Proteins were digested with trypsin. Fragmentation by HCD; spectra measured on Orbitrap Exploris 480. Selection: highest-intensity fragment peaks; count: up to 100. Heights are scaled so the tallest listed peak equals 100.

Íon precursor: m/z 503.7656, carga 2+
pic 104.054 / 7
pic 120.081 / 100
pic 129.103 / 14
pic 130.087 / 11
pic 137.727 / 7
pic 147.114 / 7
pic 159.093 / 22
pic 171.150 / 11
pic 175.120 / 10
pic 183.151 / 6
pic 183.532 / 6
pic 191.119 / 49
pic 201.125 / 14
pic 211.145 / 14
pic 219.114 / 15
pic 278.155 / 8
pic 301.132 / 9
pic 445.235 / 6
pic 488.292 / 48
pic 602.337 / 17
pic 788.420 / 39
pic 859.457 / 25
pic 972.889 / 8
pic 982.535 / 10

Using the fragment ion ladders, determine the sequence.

The precursor is at m/z 503.7656, its charge is 2+, and its neutral mass is 1005.517 Da.

The y ladder begins at 19.018 (water plus a proton) and is read from the C-terminus:
y1 147.114: +128.096 = K
y2 278.155: +131.041 = M
y4 488.292: +210.137 = a gap, perhaps L/I + P
y5 602.337: +114.045 = N
y6 788.420: +186.083 = W
y7 859.457: +71.037 = A
From the final y ion to the whole peptide (MH+): 147.07 = F

Sequence with mass gaps: FAWN<gap 210.137>MK.

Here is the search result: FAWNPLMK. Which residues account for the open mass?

The gap of 210.137 is PL, calculated 210.137.
Total: 1005.511 Da calculated, 1005.517 Da from the precursor.

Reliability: secure
Annotated peaks: immonium F (120.081), a_2 (191.119), y_4 (488.292), y_6 (788.420), y_7 (859.457), immonium W (159.093), y_5 (602.337), b_2 (219.114), internal PL (211.145), y_1-18 (129.103), y_1-17 (130.087), internal WN (301.132), y_2 (278.155), immonium M (104.054), y_1 (147.114), internal PL-28 (183.151)